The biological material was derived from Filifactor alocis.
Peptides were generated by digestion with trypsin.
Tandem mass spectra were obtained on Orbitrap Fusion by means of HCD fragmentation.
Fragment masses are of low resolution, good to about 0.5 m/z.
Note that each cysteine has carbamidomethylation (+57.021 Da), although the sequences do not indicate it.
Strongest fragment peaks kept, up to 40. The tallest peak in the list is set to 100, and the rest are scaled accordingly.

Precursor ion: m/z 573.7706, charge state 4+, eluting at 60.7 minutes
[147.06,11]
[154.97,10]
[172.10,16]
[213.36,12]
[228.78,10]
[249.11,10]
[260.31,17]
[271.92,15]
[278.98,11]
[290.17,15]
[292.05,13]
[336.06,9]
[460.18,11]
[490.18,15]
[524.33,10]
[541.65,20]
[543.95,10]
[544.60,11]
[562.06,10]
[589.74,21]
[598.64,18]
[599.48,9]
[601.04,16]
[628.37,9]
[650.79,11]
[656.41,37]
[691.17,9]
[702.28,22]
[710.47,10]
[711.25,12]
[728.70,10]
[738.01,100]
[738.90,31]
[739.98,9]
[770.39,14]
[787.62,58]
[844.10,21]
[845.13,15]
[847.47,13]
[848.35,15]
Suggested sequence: GNYGDVLVYDDYAHHPSEIK [secure]
Modified residues: none
Molecular formula: C103H146N26O34
Theoretical neutral mass: 2291.0495 Da
Error: +1.7 ppm
Matched intensity: 44%
Bonds covered: 9 of 19
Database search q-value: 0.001
Protein match: UDP-N-acetylmuramate--L-alanine ligase (murC, D6GSN4)
Location: 314-333
Taxon: Filifactor alocis
Stretches of unproven order: G1-N2, Y3-V6, D10-A13, H15-E18
Fragment assignments: 147.06 -> y1, 154.97 -> b2-NH3, 172.10 -> b2, 260.31 -> y2, 490.18 -> b5-NH3, 656.41 -> y11^2+, 710.47 -> y6, 738.01 -> y12^2+, 787.62 -> y13^2+, 844.10 -> y14^2+, 847.47 -> y7